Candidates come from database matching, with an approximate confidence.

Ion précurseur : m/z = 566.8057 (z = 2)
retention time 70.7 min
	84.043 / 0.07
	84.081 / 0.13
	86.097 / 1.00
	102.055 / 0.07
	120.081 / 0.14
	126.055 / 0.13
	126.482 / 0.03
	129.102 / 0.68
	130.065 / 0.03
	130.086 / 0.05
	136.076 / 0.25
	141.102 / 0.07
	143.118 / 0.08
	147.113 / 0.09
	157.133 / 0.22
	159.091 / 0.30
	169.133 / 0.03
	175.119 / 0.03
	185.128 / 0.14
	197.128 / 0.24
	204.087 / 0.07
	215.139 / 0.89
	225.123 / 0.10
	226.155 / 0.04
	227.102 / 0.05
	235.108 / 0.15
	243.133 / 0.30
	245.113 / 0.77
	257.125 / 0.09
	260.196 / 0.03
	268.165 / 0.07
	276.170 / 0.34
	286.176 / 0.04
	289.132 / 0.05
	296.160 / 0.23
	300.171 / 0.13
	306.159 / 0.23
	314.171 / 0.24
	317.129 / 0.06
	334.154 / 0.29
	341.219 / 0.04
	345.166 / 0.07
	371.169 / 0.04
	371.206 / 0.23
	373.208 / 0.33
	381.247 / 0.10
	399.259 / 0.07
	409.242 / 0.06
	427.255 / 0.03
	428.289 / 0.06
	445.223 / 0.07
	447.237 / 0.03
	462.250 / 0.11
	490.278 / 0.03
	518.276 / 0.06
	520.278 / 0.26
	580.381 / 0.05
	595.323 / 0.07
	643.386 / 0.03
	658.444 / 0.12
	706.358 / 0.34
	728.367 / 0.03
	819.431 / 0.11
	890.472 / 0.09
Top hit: EIALWFKPE
Confidence: firm
Chemical formula: C56H81N11O14
Calculated monoisotopic mass: 1131.5964 Da
Matched intensity: 73%
Bonds covered: 6 of 8
Organism: Sordaria macrospora
Measured neutral mass: 1131.597 Da
Cleavage: one end was not made by the enzyme
Order taken from the database: E1-I2, P8-E9
Fragment matches:
- immonium L/I, 86.097
- a2, 215.139
- y2, 245.113
- internal FK, 276.170
- y5, 706.358
- y3, 373.208
- immonium W, 159.091
- b2, 243.133
- internal WF, 334.154
- y4, 520.278
- b3, 314.171
- internal WF-CO, 306.159
- internal ALW, 371.206
- b3-H2O, 296.160
- internal IA-CO, 157.133
- internal IA, 185.128
- immonium F, 120.081
- internal LW, 300.171
- immonium K-NH3, 84.081
- internal WFK, 462.250
- y6, 819.431
- b2-H2O, 225.123
- y7, 890.472
- y5-NH3^2+, 345.166
- a4, 399.259
- a1, 102.055
- immonium E-H2O, 84.043
- b5-H2O, 595.323
- b4-H2O, 409.242
- internal ALWF, 518.276
- y2-H2O, 227.102
- internal KP, 226.155
- a3, 286.176
- internal LWF, 447.237
- b4, 427.255

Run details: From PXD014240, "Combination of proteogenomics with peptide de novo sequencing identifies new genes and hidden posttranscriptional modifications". The sample was obtained from Sordaria macrospora. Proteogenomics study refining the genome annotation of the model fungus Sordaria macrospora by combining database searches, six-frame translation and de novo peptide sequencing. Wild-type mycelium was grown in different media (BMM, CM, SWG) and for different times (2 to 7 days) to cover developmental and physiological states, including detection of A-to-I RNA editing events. Conditions of this sample: strain: R19027 (wild type); genotype: wild type; genome: PRJNA391581; material: mycelium; time: 7 days; medium: BMM liquid medium; method: trypsin digestion, pH 8. Digestion: trypsin.